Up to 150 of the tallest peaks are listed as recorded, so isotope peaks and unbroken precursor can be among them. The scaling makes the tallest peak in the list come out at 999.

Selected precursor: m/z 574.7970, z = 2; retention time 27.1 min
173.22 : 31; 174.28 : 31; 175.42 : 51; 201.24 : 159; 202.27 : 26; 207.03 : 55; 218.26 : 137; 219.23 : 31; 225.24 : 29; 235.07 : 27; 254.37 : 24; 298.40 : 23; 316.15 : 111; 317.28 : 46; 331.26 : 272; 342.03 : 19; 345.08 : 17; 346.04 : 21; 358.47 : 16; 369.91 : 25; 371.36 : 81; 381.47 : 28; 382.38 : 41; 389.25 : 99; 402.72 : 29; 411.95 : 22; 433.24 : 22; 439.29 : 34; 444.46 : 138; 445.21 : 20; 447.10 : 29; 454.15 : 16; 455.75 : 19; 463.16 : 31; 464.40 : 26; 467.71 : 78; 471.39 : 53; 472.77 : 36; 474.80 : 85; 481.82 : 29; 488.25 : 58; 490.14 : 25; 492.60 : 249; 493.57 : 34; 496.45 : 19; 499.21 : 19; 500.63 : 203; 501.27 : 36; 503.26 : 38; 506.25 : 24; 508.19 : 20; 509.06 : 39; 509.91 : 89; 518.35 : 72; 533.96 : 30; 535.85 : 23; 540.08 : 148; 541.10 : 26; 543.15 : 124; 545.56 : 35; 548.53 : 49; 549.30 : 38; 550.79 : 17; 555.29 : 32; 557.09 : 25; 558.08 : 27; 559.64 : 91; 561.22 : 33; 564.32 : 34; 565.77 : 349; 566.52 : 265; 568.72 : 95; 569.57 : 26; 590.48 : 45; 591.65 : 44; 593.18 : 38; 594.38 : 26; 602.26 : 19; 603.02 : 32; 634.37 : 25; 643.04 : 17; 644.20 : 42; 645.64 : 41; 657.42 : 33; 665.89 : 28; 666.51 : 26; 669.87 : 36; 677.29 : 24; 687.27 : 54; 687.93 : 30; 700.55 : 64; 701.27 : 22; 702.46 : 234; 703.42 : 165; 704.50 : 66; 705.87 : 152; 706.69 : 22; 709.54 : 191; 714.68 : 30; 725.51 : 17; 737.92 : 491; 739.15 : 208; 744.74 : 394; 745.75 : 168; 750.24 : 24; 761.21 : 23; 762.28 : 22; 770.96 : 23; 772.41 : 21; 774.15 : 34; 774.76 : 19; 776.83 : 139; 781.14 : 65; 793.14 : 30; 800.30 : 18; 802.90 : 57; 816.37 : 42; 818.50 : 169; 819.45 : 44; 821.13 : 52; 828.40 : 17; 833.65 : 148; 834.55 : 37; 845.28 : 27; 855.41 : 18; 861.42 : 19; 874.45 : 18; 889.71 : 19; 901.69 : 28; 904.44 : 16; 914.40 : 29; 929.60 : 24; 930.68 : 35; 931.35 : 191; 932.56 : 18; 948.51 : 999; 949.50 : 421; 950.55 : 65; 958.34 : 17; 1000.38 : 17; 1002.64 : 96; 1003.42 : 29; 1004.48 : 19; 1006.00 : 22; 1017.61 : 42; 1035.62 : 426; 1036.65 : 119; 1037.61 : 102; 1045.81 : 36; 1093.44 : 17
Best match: ISDMEEIIAK
Probability: 99%
Other possibilities: none
Formula: C49H85N11O18S | Calculated mass: 1147.5795 Da | Error: -0.0 ppm | Cleavages seen: 8 of 9 | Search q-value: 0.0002 | Species: Eubacterium limosum | Observed mass: 1147.579 Da | Stretches of unproven order: none
Assignments:
m/z 173.22: a2
m/z 201.24: b2
m/z 218.26: y2
m/z 316.15: b3
m/z 331.26: y3
m/z 444.46: y4
m/z 474.80: y8++
m/z 565.77: parent-H2O++
m/z 702.46: y6
m/z 818.50: b7
m/z 819.45: b7 13C
m/z 833.65: y7
m/z 834.55: y7 13C
m/z 948.51: y8
m/z 949.50: y8 13C
m/z 1002.64: b9
m/z 1017.61: y9-H2O
m/z 1035.62: y9
m/z 1036.65: y9 13C

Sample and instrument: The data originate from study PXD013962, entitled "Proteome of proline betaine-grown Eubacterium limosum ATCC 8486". The biological material was derived from Eubacterium limosum. Recorded for this sample: strain: ATCC 8486; material: cells; medium: defined medium with 50 mM proline betaine; treatment: growth substrate proline betaine. The proteins underwent trypsin digestion. Mass spectrometer: Orbitrap Fusion. Fragment tolerance: 0.5 m/z.